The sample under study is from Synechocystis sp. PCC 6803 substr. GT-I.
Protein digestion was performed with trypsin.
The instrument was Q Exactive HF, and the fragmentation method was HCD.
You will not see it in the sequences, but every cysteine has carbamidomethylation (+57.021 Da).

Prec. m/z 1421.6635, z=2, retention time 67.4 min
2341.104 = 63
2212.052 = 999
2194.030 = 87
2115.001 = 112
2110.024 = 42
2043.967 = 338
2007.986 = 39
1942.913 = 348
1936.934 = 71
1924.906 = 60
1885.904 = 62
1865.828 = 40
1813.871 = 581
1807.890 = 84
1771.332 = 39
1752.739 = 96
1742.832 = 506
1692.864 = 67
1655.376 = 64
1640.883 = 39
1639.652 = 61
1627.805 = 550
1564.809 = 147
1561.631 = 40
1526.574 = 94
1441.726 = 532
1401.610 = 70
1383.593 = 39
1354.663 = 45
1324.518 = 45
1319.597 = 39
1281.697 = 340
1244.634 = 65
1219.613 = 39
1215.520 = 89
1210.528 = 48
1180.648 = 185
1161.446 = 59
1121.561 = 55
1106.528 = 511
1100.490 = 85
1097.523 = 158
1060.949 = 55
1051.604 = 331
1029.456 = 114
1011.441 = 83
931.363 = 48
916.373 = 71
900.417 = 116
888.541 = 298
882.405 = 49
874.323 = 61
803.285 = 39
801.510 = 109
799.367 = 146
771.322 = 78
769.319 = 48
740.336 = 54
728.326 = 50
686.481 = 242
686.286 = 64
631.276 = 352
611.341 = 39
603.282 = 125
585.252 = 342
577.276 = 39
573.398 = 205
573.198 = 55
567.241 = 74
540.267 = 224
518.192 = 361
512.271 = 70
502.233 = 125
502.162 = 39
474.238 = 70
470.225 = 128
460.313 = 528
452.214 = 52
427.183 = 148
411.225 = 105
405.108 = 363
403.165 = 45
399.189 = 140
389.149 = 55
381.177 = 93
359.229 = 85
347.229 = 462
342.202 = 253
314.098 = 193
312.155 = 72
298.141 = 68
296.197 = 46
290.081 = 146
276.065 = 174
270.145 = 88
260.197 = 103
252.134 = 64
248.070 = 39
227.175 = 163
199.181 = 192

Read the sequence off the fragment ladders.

The precursor ion (m/z 1421.6635, charge 2+) has a neutral mass of 2841.312 Da.

Reading the y ions from the C-terminus, with water plus a proton (19.018) as the start:
y2 260.197: +241.179 = a mass that would fit K + L/I
y3 347.229: +87.032 = S
y4 460.313: +113.084 = L/I
y5 573.398: +113.085 = L/I
y6 686.481: +113.083 = L/I
y7 801.510: +115.029 = D
y8 888.541: +87.031 = S
y9 1051.604: +163.063 = Y
y10 1180.648: +129.044 = E
y11 1281.697: +101.049 = T
y12 1441.726: +160.029 = C(+57.02)
y13 1627.805: +186.079 = W
y14 1742.832: +115.027 = D
y15 1813.871: +71.039 = A
y16 1942.913: +129.042 = E
y17 2043.967: +101.054 = T
y18 2115.001: +71.034 = A
y19 2212.052: +97.051 = P
y20 2341.104: +129.052 = E
From the final y ion to the full peptide (MH+): 501.22 = a gap, not read here

Reading from the N-terminal end, the b series starts at a proton (1.007):
b2 227.175: +226.168 = maybe L/I + L/I
b3 342.202: +115.027 = D
b4 502.233: +160.031 = C(+57.02)
b5 631.276: +129.043 = E
b6 728.326: +97.050 = P
b7 799.367: +71.041 = A
b8 900.417: +101.050 = T
b9 1029.456: +129.039 = E
b10 1100.490: +71.034 = A
b11 1215.520: +115.030 = D
b12 1401.610: +186.090 = W
b13 1561.631: +160.021 = C(+57.02)

Sequence with mass gaps: {226.168}DCEPATEADWCTEYSDLLLS{241.179}. Mass does not tell L from I, so L stands for either.

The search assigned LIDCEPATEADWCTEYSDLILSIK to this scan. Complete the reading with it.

Gap 226.168 -> LI (226.168)
Gap 241.179 -> IK (241.179)
Calculated mass 2841.309 Da; observed 2841.312 Da.

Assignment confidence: very strong
Fragment assignments:
m/z 199.18: a2
m/z 227.18: b2
m/z 248.07: internal DC-CO
m/z 252.13: internal PAT-H2O
m/z 260.20: y2
m/z 270.15: internal PAT
m/z 276.07: internal DC
m/z 290.08: internal CE
m/z 298.14: internal EPA
m/z 342.20: b3
m/z 347.23: y3
m/z 389.15: internal IDC
m/z 399.19: internal EPAT
m/z 405.11: internal DCE
m/z 460.31: y4
m/z 470.23: internal PATEA
m/z 474.24: a4
m/z 502.16: internal DCEP
m/z 502.23: b4
m/z 518.19: internal IDCE
m/z 573.40: y5
m/z 585.25: internal PATEAD
m/z 603.28: a5
m/z 631.28: b5
m/z 686.48: y6
m/z 728.33: b6
m/z 799.37: b7
m/z 801.51: y7
m/z 882.41: b8-H2O
m/z 888.54: y8
m/z 900.42: b8
m/z 1011.44: b9-H2O
m/z 1029.46: b9
m/z 1051.60: y9
m/z 1097.52: y19-H2O²⁺
m/z 1100.49: b10
m/z 1106.53: y19²⁺
m/z 1180.65: y10
m/z 1215.52: b11
m/z 1281.70: y11
m/z 1383.59: b12-H2O
m/z 1401.61: b12
m/z 1441.73: y12
m/z 1561.63: b13
m/z 1627.81: y13
m/z 1742.83: y14
m/z 1813.87: y15
m/z 1924.91: y16-H2O
m/z 1942.91: y16
m/z 2043.97: y17
m/z 2115.00: y18
m/z 2194.03: y19-H2O
m/z 2212.05: y19
m/z 2341.10: y20